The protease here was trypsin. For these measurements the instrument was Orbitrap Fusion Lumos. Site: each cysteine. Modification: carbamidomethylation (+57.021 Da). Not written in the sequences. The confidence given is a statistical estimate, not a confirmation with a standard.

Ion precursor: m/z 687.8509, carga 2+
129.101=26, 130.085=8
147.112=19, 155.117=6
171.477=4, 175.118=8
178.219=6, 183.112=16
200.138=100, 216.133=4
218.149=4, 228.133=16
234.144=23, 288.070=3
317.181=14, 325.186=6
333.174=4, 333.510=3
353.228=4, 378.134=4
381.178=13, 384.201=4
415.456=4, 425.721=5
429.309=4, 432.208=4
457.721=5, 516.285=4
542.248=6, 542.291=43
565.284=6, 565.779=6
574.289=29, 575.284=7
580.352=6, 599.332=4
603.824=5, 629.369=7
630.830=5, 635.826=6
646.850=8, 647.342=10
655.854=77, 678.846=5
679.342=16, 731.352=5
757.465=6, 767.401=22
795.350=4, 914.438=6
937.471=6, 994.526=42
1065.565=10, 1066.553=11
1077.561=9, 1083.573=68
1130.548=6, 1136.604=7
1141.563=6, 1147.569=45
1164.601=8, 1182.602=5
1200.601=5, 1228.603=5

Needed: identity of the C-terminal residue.
That is lysine (K).

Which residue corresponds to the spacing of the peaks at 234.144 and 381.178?
A residue mass of 147.035, that of methionine (M) with oxidation, matches the observed gap of 147.034.

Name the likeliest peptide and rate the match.
NLPVRPTTDM[Oxidation]SK (almost certain)

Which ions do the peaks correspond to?
y(1)-H2O+ 129.10, y(1)-NH3+ 130.09, y(1)+ 147.11, a(2)+ 200.14, y(2)-H2O+ 216.13, b(2)+ 228.13, y(2)+ 234.14, y(3)-CH4SO+ 317.18, b(3)+ 325.19, int(PVR) 353.23, y(3)+ 381.18, y(4)-CH4SO+ 432.21, y(10)-CH4SO++ 542.29, y(10)-H2O++ 565.28, y(10)-NH3++ 565.78, y(10)++ 574.29, b(5)+ 580.35, y(11)++ 630.83, p-CH4SO++ 655.85, p-H2O++ 678.85, p-NH3++ 679.34, y(7)-CH4SO+ 731.35, y(7)+ 795.35, b(9)+ 994.53, b(10)-CH4SO+ 1077.56, y(10)-CH4SO+ 1083.57, y(10)-NH3+ 1130.55, b(10)+ 1141.56, y(10)+ 1147.57, b(11)-CH4SO+ 1164.60, a(11)+ 1200.60, b(11)+ 1228.60

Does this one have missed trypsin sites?
No missed sites.

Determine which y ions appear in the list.
y1, y2, y3, y7, y10 and y11.

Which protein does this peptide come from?
16S rRNA (Guanine(966)-N(2))-methyltransferase RsmD (Fjoh_4517, A5FBA7), residues 18 to 29.